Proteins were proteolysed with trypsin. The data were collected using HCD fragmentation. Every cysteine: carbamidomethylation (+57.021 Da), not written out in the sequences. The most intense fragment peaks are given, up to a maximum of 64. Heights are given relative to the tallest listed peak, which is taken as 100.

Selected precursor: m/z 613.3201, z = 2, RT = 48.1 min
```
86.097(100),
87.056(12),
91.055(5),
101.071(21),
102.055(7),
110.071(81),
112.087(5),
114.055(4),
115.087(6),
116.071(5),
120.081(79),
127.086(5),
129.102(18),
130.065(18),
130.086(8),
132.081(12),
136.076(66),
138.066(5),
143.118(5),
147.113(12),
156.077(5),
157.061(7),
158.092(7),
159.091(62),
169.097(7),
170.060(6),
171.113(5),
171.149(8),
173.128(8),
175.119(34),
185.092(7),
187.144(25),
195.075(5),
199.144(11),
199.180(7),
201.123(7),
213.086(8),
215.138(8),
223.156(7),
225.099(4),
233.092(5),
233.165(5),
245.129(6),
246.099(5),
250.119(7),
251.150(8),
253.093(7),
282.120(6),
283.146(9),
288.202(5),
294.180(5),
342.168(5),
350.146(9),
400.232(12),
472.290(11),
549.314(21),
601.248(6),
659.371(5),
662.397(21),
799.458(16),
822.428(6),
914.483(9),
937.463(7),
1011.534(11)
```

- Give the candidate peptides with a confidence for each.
  [Acetyl]-ATPDHLFNLR
Chance of being right: 99%

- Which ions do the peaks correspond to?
  y1 (175.119) | y2 (288.202) | y4 (549.314) | y5 (662.397) | y6 (799.458) | y6 2+ (400.232) | y7 (914.483) | y8 (1011.534) | b1 (114.055) | y1-NH3 (158.092) | int. PD-CO (185.092) | int. PD (213.086) | int. HL-CO (223.156) | int. DH-CO (225.099) | int. HL (251.150) | int. DH (253.093) | int. PDH (350.146) | L/I immonium (86.097) | N immonium (87.056) | H immonium (110.071) | R-NH3 immonium (112.087) | F immonium (120.081)

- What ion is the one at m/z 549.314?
  At m/z 549.314 the ion is y4, which denotes the last 4 residues (FNLR), charge 1+.

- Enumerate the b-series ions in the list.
  b1.